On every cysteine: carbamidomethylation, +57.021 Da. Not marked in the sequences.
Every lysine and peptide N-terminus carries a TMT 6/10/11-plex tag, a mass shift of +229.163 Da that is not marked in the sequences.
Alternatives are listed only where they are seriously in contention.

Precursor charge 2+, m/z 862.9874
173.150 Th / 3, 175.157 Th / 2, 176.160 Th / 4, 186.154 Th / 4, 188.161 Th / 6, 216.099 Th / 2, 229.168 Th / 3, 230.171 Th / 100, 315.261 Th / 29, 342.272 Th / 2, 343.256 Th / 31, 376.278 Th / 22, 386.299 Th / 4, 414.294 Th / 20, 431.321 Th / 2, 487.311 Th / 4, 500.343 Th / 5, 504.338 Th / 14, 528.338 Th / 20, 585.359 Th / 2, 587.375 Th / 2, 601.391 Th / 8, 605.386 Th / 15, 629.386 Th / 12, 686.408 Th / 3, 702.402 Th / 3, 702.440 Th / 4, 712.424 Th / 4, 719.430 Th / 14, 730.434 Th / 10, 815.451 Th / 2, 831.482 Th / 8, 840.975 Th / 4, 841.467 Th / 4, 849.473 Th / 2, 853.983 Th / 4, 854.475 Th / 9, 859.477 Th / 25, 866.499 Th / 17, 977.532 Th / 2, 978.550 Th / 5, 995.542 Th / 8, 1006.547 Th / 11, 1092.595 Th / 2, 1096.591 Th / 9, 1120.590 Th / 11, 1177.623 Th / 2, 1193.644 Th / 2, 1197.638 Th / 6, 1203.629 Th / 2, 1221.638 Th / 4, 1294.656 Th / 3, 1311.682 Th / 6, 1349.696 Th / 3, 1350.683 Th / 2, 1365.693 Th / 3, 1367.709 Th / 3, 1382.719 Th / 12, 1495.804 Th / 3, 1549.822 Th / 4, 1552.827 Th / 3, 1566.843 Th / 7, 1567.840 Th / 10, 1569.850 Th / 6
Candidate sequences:
- IANTTEFNTQK (prob. 99%)
Calculated mass: 1723.9510 Da; Precursor error: +5.3 ppm; Intensity explained: 86%; Bond coverage: 10 of 10; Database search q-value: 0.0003; Protein match: Flagellin (Dhaf_4189, B8FTV4); Location: 124-134; Observed mass: 1723.960 Da
Peak labels: 376.278 (y1 +K), 504.338 (y2 +Q), 605.386 (y3 +T), 719.430 (y4 +N), 866.499 (y5 +F), 995.542 (y6 +E), 1096.591 (y7 +T), 1197.638 (y8 +T), 1311.682 (y9 +N), 1382.719 (y10 +A), 343.256 (b1 +I), 414.294 (b2 +A), 528.338 (b3 +N), 629.386 (b4 +T), 730.434 (b5 +T), 859.477 (b6 +E), 1006.547 (b7 +F), 1120.590 (b8 +N), 1221.638 (b9 +T), 1349.696 (b10 +Q), 487.311 (y2-NH3), 587.375 (y3-H2O), 702.402 (y4-NH3), 849.473 (y5-NH3), 977.532 (y6-H2O), 1294.656 (y9-NH3), 1365.693 (y10-NH3), 712.424 (b5-H2O), 841.467 (b6-H2O), 1203.629 (b9-H2O), 315.261 (a1), 386.299 (a2), 500.343 (a3), 601.391 (a4), 702.440 (a5), 831.482 (a6), 978.550 (a7), 1092.595 (a8), 1193.644 (a9), 853.983 (precursor-H2O²⁺), 854.475 (precursor-NH3²⁺), 216.099 (int(NT)), 230.171 (whole tag)

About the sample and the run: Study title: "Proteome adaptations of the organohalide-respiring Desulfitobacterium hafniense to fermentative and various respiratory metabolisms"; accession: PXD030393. The sample comes from Desulfitobacterium hafniense DCB-2. Sample details: strain: DCB-2; material: cells; extract: OFF-Gel peptide fraction; fraction: 05. The enzyme used for digestion was trypsin. These are HCD spectra acquired on Orbitrap Fusion Lumos.